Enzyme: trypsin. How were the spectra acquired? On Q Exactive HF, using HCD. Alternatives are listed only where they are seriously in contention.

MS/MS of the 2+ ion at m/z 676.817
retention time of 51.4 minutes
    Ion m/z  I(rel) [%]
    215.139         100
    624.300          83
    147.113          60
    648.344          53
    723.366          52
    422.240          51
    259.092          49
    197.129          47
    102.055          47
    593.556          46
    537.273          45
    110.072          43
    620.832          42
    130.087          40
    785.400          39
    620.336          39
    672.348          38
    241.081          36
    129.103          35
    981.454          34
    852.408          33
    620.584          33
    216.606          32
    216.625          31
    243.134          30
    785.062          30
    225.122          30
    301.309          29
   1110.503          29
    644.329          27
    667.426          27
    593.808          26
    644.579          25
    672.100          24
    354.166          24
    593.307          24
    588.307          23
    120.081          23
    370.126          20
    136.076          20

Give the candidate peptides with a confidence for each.
ELEEEVSN(+0.98)FQK
ID confidence: 0.98

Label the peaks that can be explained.
- a1, 102.055
- immonium F, 120.081
- y1-18, 129.103
- y1-17, 130.087
- y1, 147.113
- a2, 215.139
- b2-18, 225.122
- internal EE-18, 241.081
- b2, 243.134
- internal EE, 259.092
- b3-18, 354.166
- y3, 422.240
- y4, 537.273
- y5, 624.300
- y6, 723.366
- y7, 852.408
- y8, 981.454
- y9, 1110.503

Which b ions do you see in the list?
b2.

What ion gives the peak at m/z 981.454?
The identity of the m/z 981.454 peak is y8: the last 8 residues (EEVSNFQK), charge 1+.

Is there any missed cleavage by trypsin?
No missed sites.

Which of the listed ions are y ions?
y1, y3, y4, y5, y6, y7, y8 and y9.